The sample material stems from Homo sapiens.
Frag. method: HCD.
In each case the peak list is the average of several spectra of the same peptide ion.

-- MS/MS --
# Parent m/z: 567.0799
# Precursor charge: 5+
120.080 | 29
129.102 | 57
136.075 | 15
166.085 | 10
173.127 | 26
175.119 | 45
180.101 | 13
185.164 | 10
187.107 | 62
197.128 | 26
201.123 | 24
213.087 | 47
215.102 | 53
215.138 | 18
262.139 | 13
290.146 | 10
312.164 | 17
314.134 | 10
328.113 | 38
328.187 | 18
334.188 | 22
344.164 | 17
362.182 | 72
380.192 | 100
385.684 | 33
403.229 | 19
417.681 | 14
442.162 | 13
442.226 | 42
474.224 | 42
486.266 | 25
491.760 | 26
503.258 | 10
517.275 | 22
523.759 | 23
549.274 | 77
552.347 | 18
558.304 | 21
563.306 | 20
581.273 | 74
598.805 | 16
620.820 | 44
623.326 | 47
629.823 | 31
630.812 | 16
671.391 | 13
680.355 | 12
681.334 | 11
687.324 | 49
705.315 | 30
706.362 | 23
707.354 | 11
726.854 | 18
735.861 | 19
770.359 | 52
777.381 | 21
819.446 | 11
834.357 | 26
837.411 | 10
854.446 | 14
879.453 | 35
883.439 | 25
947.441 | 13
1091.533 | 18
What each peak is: {"y1": 175.119, "y2": 290.146, "y3": 403.229, "y5": 687.324, "y5++": 344.164, "y6": 834.357, "y6++": 417.681, "y7": 947.441, "y7++": 474.224, "y8++": 523.759, "y9++": 581.273, "y10++": 630.812, "y11++": 681.334, "b3": 380.192, "b11++": 629.823, "b13++": 735.861, "y4-CH4SO": 486.266, "y5-CH4SO": 623.326, "y5-CH4SO++": 312.164, "y6-CH4SO": 770.359, "y6-CH4SO++": 385.684, "y7-CH4SO": 883.439, "y7-CH4SO++": 442.226, "y8-CH4SO++": 491.760, "y9-CH4SO++": 549.274, "y10-CH4SO++": 598.805, "b3-H2O": 362.182, "b5-H2O": 558.304, "b6-H2O": 671.391, "b10-H2O++": 563.306, "b11-H2O++": 620.820, "b13-H2O++": 726.854, "b14-H2O++": 777.381, "a2": 215.138, "int(TV-CO)": 173.127, "int(VD-CO)": 187.107, "int(PV)": 197.128, "int(TV)": 201.123, "int(PD)": 213.087, "int(VD)": 215.102, "int(PDT)": 314.134, "int(PDD)": 328.113, "int(DVI)": 328.187, "int(HPV)": 334.188, "int(NPDD)": 442.162, "int(PVLKN)": 552.347}
Leading candidate: ELHPVLKNPDDPDTVDVIM(ox)HM(ox)LDR
Assignment confidence: 0.99
Could also be: nothing close
Modifications: oxidation on M19 and oxidation on M21; Molecular formula: C121H195N33O41S2; Intensity explained: 81%; Bond coverage: 12 of 23; Order taken from the database: E1-H3, P4-D11, P12-D13, H20-M21